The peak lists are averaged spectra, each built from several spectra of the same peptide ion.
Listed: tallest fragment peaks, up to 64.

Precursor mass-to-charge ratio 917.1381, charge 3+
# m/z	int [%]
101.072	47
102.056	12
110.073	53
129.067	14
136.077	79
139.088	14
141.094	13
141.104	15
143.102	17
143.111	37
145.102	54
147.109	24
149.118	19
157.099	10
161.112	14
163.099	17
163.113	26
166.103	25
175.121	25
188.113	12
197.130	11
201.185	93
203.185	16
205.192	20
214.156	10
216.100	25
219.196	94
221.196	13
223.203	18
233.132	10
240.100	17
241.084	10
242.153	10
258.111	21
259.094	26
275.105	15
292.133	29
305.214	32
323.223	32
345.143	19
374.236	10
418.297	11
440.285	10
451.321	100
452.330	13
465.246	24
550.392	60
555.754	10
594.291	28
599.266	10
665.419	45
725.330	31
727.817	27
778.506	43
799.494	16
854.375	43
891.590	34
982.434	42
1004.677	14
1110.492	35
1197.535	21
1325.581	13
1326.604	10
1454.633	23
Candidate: [+304.2054]-C[+57.0215]EMEQQSQEYQILLDVK[+304.2054]
Confidence: almost certain
Molecular formula: C104[13C]14H193N29[15N]2O39S2 | Calculated monoisotopic mass: 2748.3924 Da | Matched intensity: 45% | Backbone bonds with an ion: 15 of 16
Identified fragments: 451.32 y1+, 136.08 imm Y, 550.39 y2+, 101.07 imm Q, 665.42 y3+, 778.51 y4+, 854.38 b4+, 982.43 b5+, 1110.49 b6+, 891.59 y5+, 305.21 cleaved tag, 725.33 b3+, 594.29 b2+, 465.25 b1+, 1454.63 b9+, 1197.54 b7+, 345.14 int. SQE, 1004.68 y6+, 452.33 y1+ 13C, 1325.58 b8+, 102.06 imm E, 1326.60 b8+ 13C

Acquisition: Origin (species): Escherichia coli. Fragmented by HCD.